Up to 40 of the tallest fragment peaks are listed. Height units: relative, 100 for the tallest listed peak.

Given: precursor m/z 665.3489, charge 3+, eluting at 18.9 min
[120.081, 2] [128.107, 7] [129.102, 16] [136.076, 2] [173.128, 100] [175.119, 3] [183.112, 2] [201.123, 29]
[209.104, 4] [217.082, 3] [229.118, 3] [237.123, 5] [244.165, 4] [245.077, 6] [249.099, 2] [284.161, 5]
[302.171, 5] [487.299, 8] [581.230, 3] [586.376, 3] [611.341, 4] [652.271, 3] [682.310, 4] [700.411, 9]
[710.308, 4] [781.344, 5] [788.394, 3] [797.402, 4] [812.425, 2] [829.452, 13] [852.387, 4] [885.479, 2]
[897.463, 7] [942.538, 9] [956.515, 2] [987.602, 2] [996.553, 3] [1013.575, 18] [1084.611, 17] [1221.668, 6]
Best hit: TVTVEDQHAAIENVSRPK
How sure: almost certain
Modified residues: none; Chemical formula: C84H140N26O30; Calculated mass: 1993.0229 Da; Error: +1.0 ppm; Matched intensity: 84%; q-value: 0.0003; Observed mass: 1993.025 Da; Residues the ladder does not order: T1-V2, E5-Q7, N13-V14, S15-R16, P17-K18
Ion assignments:
[120.081, 2](?) [128.107, 7](?) [129.102, 16](y1-H2O) [136.076, 2](?) [173.128, 100](a2) [175.119, 3](?) [183.112, 2](b2-H2O) [201.123, 29](b2)
[209.104, 4](int HA) [217.082, 3](int ED-CO) [229.118, 3](int VE) [237.123, 5](?) [244.165, 4](y2) [245.077, 6](int ED) [249.099, 2](?) [284.161, 5](b3-H2O)
[302.171, 5](b3) [487.299, 8](y4) [581.230, 3](?) [586.376, 3](?) [611.341, 4](y11^2+) [652.271, 3](?) [682.310, 4](?) [700.411, 9](y6)
[710.308, 4](?) [781.344, 5](?) [788.394, 3](y14-H2O^2+) [797.402, 4](y14^2+) [812.425, 2](y7-NH3) [829.452, 13](y7) [852.387, 4](?) [885.479, 2](?)
[897.463, 7](y16^2+) [942.538, 9](y8) [956.515, 2](?) [987.602, 2](?) [996.553, 3](y9-NH3) [1013.575, 18](y9) [1084.611, 17](y10) [1221.668, 6](y11)

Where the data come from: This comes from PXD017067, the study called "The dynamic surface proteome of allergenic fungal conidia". Sample details: organism: Alternaria alternata; material: resting conidia. Digestion enzyme: trypsin. Data were collected on Q Exactive.